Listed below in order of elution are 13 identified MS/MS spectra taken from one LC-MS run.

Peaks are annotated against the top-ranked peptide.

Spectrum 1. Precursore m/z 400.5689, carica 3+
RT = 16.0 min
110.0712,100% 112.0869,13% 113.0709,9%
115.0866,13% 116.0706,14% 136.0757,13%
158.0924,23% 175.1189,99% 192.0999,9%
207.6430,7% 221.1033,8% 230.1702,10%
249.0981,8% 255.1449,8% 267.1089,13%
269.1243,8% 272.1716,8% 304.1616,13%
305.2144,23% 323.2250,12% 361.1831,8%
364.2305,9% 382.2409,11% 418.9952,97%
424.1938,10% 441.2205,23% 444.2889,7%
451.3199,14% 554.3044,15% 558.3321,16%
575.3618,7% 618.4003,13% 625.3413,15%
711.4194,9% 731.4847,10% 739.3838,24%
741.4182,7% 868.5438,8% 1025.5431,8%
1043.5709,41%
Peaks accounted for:
175.12	y1 +R
304.16	y2 +E
441.22	y3 +H
554.30	y4 +L
625.34	y5 +A
739.38	y6 +N
575.36	b2 +[+304.2071]-RN
158.09	y1-NH3
424.19	y3-NH3
558.33	b2-NH3
618.40	a3
249.10	HE-H2O internal
267.11	HE internal
110.07	immonium H
112.09	immonium R-NH3
305.21	intact tag
Shortlist:
* [+304.2071]-RNALHER	confident, 99%
Chemical formula: C44[13C]7H87N17[15N]2O14; Neutral mass: 1198.685 Da

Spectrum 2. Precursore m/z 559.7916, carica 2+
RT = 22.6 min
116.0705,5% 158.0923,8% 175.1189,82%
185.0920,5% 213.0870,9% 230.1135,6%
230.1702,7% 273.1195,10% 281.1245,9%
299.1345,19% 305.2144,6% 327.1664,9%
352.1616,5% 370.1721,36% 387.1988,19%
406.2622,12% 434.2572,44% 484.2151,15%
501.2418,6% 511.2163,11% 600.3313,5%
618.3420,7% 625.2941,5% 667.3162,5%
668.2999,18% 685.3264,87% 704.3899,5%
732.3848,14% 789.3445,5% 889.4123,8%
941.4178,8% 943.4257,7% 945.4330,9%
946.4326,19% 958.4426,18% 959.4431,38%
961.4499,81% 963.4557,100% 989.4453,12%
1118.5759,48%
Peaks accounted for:
175.12	y1 +R
387.20	y3 +PD
501.24	y4 +N
685.33	y6 +PS
434.26	b1 +[+304.2071]-E
618.34	b3 +PS
732.38	b4 +N
158.09	y1-NH3
273.12	y2-NH3
370.17	y3-NH3
484.22	y4-NH3
667.32	y6-H2O
668.30	y6-NH3
600.33	b3-H2O
406.26	a1
704.39	a4
1118.58	parent
185.09	PS internal
213.09	PD internal
281.12	PSN-H2O internal
299.13	PSN internal
511.22	PSNPD internal
305.21	intact tag
Shortlist:
* [+304.2071]-EPSNPDR	confident, 98%
Chemical formula: C40[13C]7H76N12[15N]2O17; Neutral mass: 1117.569 Da

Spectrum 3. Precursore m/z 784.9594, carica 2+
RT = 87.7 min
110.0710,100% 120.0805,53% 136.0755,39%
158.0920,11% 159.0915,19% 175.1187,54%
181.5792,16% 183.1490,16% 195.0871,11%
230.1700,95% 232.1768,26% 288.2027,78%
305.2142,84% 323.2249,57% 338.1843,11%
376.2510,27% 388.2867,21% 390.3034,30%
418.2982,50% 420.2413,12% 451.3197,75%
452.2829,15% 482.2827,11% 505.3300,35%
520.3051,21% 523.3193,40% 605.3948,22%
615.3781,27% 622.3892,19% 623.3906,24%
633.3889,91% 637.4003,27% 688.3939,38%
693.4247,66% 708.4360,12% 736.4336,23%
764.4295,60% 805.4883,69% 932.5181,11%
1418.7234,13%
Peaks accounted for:
451.32	y1 +K[+304.2071]
637.40	y2 +W
708.44	y3 +A
805.49	y4 +P
418.30	b1 +[+304.2071]-L
505.33	b2 +S
633.39	b3 +Q
764.43	b4 +M
932.52	b6 +PA
615.38	b3-H2O
390.30	a1
605.39	a3
736.43	a4
159.09	immonium W
305.21	intact tag
Shortlist:
* [+304.2071]-LSQMPAWK[+304.2071]	confident, 99%
Chemical formula: C60[13C]14H119N13[15N]4O17S; Neutral mass: 1567.904 Da

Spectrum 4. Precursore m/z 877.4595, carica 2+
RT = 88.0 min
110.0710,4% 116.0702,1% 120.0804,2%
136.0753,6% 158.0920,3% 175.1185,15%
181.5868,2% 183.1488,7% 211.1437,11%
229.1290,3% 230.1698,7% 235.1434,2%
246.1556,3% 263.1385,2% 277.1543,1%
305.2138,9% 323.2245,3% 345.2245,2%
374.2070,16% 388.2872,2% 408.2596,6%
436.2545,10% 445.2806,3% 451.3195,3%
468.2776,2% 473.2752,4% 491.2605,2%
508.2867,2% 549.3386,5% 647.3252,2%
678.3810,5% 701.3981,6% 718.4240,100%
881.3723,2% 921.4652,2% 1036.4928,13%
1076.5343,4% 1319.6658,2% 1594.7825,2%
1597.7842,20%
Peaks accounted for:
175.12	y1 +R
246.16	y2 +A
345.22	y3 +V
508.29	y4 +Y
718.42	y6 +PL
1076.53	y10
436.25	b1 +[+304.2071]-M
549.34	b2 +L
678.38	b3 +E
921.47	b6 +GGE
1036.49	b7 +D
158.09	y1-NH3
229.13	y2-NH3
491.26	y4-NH3
701.40	y6-NH3
408.26	a1
183.15	PL-CO internal
211.14	PL internal
235.14	YV-CO internal
263.14	YV internal
277.15	LY internal
374.21	PLY internal
473.28	PLYV internal
136.08	immonium Y
305.21	intact tag
Shortlist:
* [+304.2071]-MLEGGEDPLYVAR	confident, 99%
Chemical formula: C71[13C]7H125N17[15N]2O24S; Neutral mass: 1752.904 Da

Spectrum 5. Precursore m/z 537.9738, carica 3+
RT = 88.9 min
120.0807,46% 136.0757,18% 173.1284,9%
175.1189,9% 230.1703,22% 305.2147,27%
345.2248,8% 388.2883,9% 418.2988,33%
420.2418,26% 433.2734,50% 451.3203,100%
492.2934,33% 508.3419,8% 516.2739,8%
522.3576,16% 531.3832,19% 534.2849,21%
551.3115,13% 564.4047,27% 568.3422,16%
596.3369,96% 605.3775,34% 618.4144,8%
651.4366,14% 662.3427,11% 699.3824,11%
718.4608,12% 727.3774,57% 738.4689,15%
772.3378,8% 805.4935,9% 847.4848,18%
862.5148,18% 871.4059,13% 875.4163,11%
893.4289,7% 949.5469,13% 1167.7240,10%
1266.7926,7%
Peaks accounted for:
451.32	y1 +K[+304.2071]
564.40	y2 +L
651.44	y3 +S
738.47	y4 +S
433.27	b1 +[+304.2071]-Q
596.34	b2 +Y
727.38	b3 +M
568.34	a2
699.38	a3
120.08	immonium F
136.08	immonium Y
305.21	intact tag
Shortlist:
* [+304.2071]-QYMFSSLK[+304.2071]	confident, 99%
Chemical formula: C62[13C]14H120N12[15N]4O19S; Neutral mass: 1610.900 Da

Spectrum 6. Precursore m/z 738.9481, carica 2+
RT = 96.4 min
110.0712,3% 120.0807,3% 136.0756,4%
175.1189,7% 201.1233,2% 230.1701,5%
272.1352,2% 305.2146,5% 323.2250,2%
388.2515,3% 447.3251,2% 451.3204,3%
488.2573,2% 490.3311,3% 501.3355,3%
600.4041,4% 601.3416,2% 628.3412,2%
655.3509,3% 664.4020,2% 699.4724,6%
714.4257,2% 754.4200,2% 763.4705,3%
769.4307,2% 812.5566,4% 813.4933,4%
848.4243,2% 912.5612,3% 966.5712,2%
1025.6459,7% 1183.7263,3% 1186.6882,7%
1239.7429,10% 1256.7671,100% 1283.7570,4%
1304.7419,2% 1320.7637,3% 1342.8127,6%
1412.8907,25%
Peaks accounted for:
175.12	y1 +R
488.26	y4 +QAN
601.34	y5 +L
714.43	y6 +L
813.49	y7 +V
912.56	y8 +V
1025.65	y9 +L
664.40	b3 +[+304.2071]-M[+15.9949]LV
763.47	b4 +V
272.14	y2-NH3
501.34	b2-CH4SO
600.40	b3-CH4SO
699.47	b4-CH4SO
812.56	b5-CH4SO
305.21	intact tag
Shortlist:
* [+304.2071]-M[+15.9949]LVVLLQANR	fairly confident, 90%
Chemical formula: C59[13C]7H118N16[15N]2O17S; Neutral mass: 1475.882 Da

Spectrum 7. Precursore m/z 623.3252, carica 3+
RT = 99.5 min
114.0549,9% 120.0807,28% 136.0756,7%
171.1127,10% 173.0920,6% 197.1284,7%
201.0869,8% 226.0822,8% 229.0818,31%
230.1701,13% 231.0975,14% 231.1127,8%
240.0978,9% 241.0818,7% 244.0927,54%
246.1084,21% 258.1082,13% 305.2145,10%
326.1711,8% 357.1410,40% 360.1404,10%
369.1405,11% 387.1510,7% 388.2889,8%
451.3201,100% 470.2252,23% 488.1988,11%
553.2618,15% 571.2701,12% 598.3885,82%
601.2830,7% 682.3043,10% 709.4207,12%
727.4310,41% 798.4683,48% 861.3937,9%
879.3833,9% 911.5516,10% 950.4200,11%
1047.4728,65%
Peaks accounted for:
451.32	y1 +K[+304.2071]
598.39	y2 +F
727.43	y3 +E
798.47	y4 +A
911.55	y5 +I
114.05	b1 +[+42.0106]-A
229.08	b2 +D
357.14	b3 +Q
470.23	b4 +L
571.27	b5 +T
709.42	y3-H2O
553.26	b5-H2O
682.30	b6-H2O
201.09	a2
231.10	TE internal
240.10	EQ-H2O internal
244.09	DQ internal
258.11	EQ internal
360.14	TEE internal
369.14	EEQ-H2O internal
387.15	EEQ internal
488.20	TEEQ internal
120.08	immonium F
305.21	intact tag
Shortlist:
* [+42.0106]-ADQLTEEQIAEFK[+304.2071]	confident, 99%
Chemical formula: C76[13C]7H131N17[15N]2O29; Neutral mass: 1866.954 Da

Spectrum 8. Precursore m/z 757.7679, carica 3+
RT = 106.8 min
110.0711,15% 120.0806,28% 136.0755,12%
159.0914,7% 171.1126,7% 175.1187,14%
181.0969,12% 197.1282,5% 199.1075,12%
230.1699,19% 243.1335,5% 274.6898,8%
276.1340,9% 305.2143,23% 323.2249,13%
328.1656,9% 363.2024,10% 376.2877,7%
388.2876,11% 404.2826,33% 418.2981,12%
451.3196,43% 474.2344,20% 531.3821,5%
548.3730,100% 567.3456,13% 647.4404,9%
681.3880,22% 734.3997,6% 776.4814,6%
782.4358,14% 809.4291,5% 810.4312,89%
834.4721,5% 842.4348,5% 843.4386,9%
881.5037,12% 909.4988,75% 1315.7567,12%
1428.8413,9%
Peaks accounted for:
451.32	y1 +K[+304.2071]
548.37	y2 +P
274.69	y2++
647.44	y3 +V
776.48	y4 +E
404.28	b1 +[+304.2071]-V
567.35	b2 +Y
681.39	b3 +N
810.43	b4 +E
909.50	b5 +V
376.29	a1
782.44	a4
881.50	a5
171.11	PT-CO internal
181.10	PT-H2O internal
197.13	VP internal
199.11	PT internal
243.13	LE internal
276.13	FQ internal
474.23	PTFQ internal
120.08	immonium F
136.08	immonium Y
305.21	intact tag
Shortlist:
* [+304.2071]-VYNEVPTFQLEVPK[+304.2071]	confident, 99%
Chemical formula: C94[13C]14H169N19[15N]4O29; Neutral mass: 2270.282 Da

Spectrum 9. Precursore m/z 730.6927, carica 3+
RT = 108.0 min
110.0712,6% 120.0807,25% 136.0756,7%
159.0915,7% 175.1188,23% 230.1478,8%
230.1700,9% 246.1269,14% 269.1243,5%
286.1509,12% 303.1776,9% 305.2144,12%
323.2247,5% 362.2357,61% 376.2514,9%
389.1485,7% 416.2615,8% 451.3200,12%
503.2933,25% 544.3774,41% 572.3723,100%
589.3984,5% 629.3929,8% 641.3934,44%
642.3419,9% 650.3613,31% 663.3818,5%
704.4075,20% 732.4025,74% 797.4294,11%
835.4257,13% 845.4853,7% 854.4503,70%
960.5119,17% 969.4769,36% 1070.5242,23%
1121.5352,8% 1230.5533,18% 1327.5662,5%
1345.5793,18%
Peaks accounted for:
175.12	y1 +R
303.18	y2 +Q
416.26	y3 +L
503.29	y4 +S
650.36	y5 +F
797.43	y6 +F
854.45	y7 +G
969.48	y8 +D
1070.52	y9 +T
1230.55	y10 +C[+57.0215]
1345.58	y11 +D
362.24	b1 +[+304.2071]-G
572.37	b3 +PL
732.40	b4 +C[+57.0215]
845.49	b5 +I
960.51	b6 +D
286.15	y2-NH3
1327.57	y11-H2O
544.38	a3
704.41	a4
389.15	C[+57.0215]ID internal
120.08	immonium F
305.21	intact tag
Shortlist:
* [+304.2071]-GPLC[+57.0215]IDC[+57.0215]TDGFFSLQR	confident, 99%
Chemical formula: C89[13C]7H149N23[15N]2O29S2; Neutral mass: 2189.056 Da

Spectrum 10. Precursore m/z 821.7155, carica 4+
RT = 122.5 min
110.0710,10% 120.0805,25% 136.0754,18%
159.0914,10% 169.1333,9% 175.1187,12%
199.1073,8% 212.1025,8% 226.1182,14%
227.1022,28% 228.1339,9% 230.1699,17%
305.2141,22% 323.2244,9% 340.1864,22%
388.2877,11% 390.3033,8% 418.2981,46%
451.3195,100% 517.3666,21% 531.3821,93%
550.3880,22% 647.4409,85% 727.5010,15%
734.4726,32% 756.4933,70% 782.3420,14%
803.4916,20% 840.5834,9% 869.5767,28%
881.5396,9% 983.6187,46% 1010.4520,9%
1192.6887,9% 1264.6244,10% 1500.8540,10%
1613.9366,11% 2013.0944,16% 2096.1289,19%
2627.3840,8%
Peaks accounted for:
451.32	y1 +K[+304.2071]
550.39	y2 +V
647.44	y3 +P
734.47	y4 +S
881.54	y5 +F
418.30	b1 +[+304.2071]-I
531.38	b2 +L
756.49	b4 +PQ
869.58	b5 +I
983.62	b6 +N
1192.69	b8-NH3
390.30	a1
199.11	PE-CO internal
212.10	NP internal
226.12	PQ internal
227.10	PE internal
228.13	IN internal
340.19	PEL internal
120.08	immonium F
136.08	immonium Y
305.21	intact tag
Shortlist:
* [+304.2071]-ILPQINPELLYQTSVSSQSFSPVK[+304.2071]	fairly confident, 90%
Chemical formula: C138[13C]14H245N31[15N]4O44; Neutral mass: 3282.833 Da
Probable second peptide in the scan: [+304.2071]-LVPLLDTGDIIIDGGNSEYR (3+), giving y1 175.12, b2 517.37, b4 727.50, y7 782.34, b5 840.58, y9 1010.45

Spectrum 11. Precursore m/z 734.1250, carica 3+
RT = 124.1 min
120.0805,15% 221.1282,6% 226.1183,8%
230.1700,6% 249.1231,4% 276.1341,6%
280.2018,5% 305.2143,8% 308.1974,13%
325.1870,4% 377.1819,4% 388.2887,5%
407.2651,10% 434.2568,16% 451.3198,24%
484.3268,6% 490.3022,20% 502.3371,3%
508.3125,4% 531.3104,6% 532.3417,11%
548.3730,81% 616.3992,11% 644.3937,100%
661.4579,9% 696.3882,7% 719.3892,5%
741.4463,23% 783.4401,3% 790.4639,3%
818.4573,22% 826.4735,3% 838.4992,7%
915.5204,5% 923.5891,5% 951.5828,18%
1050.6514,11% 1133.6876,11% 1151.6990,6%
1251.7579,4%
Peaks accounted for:
451.32	y1 +K[+304.2071]
548.37	y2 +P
661.46	y3 +I
434.26	b1 +[+304.2071]-E
531.31	b2 +P
644.39	b3 +L
741.45	b4 +P
838.50	b5 +P
951.58	b6 +I
1050.65	b7 +V
1151.70	b8 +T
1133.69	b8-H2O
616.40	a3
923.59	a6
221.13	TF-CO internal
249.12	TF internal
276.13	FQ internal
308.20	PLP internal
377.18	TFQ internal
407.27	PPIV internal
508.31	PPIVT internal
120.08	immonium F
305.21	intact tag
Shortlist:
* [+304.2071]-EPLPPIVTFQLIPK[+304.2071]	confident, 99%
Chemical formula: C94[13C]14H176N18[15N]4O25; Neutral mass: 2199.353 Da

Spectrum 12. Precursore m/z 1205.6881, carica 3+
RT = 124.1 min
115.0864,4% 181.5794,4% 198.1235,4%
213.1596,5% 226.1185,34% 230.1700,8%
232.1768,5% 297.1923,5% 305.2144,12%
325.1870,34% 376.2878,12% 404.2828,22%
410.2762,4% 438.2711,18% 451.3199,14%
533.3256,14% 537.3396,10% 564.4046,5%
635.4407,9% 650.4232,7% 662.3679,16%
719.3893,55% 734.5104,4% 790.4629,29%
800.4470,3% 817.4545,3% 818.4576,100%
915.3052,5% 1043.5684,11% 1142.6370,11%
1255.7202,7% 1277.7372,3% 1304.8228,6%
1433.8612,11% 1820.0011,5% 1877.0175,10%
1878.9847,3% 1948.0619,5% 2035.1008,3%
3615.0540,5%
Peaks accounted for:
451.32	y1 +K[+304.2071]
564.40	y2 +L
635.44	y3 +A
734.51	y4 +V
1304.82	y9
1433.86	y10 +E
1820.00	y14
1877.02	y15 +G
1948.06	y16 +A
2035.10	y17 +S
404.28	b1 +[+304.2071]-V
533.33	b2 +E
662.37	b3 +E
719.39	b4 +G
818.46	b5 +V
1043.57	b7 +PQ
1142.64	b8 +V
1255.72	b9 +L
1277.74	y22-H2O++
800.45	b5-H2O
376.29	a1
790.46	a5
3615.05	parent
198.12	PQ-CO internal
213.16	VL internal
226.12	PQ internal
325.19	VPQ internal
438.27	PQVL internal
537.34	PQVLV internal
650.42	PQVLVL internal
305.21	intact tag
Shortlist:
* [+304.2071]-VEEGVPQVLVLISAGPSSDEIRDSVVALK[+304.2071]	confident, 99%
Chemical formula: C148[13C]14H274N36[15N]4O51; Neutral mass: 3614.042 Da

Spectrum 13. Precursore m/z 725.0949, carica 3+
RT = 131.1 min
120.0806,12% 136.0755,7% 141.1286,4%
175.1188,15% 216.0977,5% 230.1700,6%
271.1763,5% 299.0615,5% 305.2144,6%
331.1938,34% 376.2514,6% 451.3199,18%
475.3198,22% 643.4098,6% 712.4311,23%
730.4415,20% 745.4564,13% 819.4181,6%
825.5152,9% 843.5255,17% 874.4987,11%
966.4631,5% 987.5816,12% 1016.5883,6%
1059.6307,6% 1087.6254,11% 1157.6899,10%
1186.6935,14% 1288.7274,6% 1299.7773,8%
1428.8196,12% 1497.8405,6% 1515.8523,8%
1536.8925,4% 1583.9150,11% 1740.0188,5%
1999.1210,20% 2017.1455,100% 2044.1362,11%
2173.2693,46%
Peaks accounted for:
175.12	y1 +R
745.46	y7
874.50	y8 +E
987.58	y9 +L
1157.69	y11 +AV
1288.73	y12 +M
1583.92	y15 +PVV
1740.02	y16 +R
1016.59	b6
1087.63	b7 +A
1186.69	b8 +V
1299.78	b9 +L
1428.82	b10 +E
1515.85	b11 +S
271.18	y2-NH3
1497.84	b11-H2O
1059.63	a7
2173.27	parent
305.21	intact tag
Shortlist:
* [+304.2071]-ERPVVMAVLESLTGVLR	confident, 99%
Chemical formula: C90[13C]7H170N24[15N]2O27S; Neutral mass: 2172.263 Da

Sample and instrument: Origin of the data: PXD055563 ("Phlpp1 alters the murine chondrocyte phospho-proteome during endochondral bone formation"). The sample under study is from Mus musculus. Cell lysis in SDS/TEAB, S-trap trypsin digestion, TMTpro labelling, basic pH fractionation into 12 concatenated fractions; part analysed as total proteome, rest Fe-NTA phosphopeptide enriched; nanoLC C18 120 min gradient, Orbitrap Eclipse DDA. Experimental condition: material: chondrocytes; extract: total protein (unenriched); fraction: 08. Cleavage enzyme: trypsin.